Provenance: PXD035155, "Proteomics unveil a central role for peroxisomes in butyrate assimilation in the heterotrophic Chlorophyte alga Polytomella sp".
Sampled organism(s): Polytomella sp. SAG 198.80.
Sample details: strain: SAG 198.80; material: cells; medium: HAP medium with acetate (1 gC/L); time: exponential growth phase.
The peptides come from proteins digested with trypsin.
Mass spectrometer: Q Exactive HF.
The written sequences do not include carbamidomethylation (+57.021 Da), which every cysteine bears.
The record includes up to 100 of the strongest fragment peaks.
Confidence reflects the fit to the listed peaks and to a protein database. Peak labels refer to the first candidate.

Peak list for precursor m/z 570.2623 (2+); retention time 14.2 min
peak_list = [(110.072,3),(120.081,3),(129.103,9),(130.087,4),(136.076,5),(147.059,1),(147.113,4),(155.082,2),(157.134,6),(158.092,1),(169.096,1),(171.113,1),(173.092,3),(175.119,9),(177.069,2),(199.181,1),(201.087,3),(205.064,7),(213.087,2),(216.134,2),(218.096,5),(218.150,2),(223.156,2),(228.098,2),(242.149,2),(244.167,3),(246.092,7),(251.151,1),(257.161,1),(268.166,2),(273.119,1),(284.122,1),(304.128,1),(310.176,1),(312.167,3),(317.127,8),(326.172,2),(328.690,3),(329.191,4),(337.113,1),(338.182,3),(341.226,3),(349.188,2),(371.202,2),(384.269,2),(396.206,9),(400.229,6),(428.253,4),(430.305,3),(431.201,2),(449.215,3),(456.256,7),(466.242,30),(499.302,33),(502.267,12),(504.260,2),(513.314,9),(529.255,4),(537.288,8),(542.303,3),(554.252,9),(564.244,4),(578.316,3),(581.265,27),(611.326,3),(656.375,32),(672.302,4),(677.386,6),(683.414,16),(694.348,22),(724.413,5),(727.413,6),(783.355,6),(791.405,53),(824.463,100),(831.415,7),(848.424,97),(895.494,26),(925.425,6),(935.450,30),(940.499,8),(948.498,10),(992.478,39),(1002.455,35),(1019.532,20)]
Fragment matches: y1 +R = 175.119, y2 +Y = 338.182, y3 +Q = 466.242, y4 +D = 581.265, y5 +L = 694.348, y6 +P = 791.405, y6 2+ = 396.206, y7 +G = 848.424, y8 +S = 935.450, y9 +G = 992.478, b2 +M(ox)G = 205.064, y1-NH3 = 158.092, y3-NH3 = 449.215, y4-NH3 = 564.244, b3-CH4SO = 228.098, a2 = 177.069, GP internal = 155.082, GPL internal = 268.166, PLD internal = 326.172, Imm-Y = 136.076
Sequence: M(ox)GSGPLDQYR, 99%
PTMs: oxidation on M1; Chemical formula: C47H74N14O17S; Calculated mass: 1138.5077 Da; Cleavages seen: 9 of 9; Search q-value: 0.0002; Protein: ACT domain-containing protein (PPAR00522_LOCUS12570, A0A7S0V0Y4); Position in protein: 681-690; Observed mass: 1138.510 Da